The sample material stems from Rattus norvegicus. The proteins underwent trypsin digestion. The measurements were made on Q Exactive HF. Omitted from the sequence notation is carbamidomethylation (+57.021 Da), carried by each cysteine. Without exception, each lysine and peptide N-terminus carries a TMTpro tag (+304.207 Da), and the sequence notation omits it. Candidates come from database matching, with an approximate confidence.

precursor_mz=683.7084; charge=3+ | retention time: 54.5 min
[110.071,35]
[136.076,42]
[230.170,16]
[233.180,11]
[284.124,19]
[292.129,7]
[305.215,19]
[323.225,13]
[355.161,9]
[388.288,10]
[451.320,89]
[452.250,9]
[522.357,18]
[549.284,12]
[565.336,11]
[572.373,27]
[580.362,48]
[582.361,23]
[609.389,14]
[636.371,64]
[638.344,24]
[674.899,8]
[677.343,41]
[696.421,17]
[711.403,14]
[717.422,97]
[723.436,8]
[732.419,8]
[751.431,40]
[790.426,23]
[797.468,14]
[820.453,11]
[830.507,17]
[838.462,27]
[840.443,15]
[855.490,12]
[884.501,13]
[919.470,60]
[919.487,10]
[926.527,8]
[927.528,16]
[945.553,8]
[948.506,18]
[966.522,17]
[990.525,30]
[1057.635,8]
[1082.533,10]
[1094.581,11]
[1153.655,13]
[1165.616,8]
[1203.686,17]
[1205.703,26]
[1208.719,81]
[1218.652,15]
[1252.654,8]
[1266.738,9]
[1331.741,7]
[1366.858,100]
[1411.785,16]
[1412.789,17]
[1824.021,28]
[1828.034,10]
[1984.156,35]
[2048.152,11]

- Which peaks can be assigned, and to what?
  451.320 is y1 | 522.357 is y2 | 609.389 is y3 | 696.421 is y4 | 797.468 is y5 | 884.501 is y6 | 638.344 is b3 | 751.431 is b4 | 838.462 is b5 | 966.522 is b6 | 1094.581 is b7 | 1165.616 is b8 | 1252.654 is b9 | 820.453 is b5-H2O | 948.506 is b6-H2O | 723.436 is a4 | 305.215 is cleaved tag

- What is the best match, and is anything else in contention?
  FEGLSQQASTSSAK
ID confidence: 0.99

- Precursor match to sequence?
  Compared with the calculated m/z (683.7085), the error amounts to -0.1 ppm.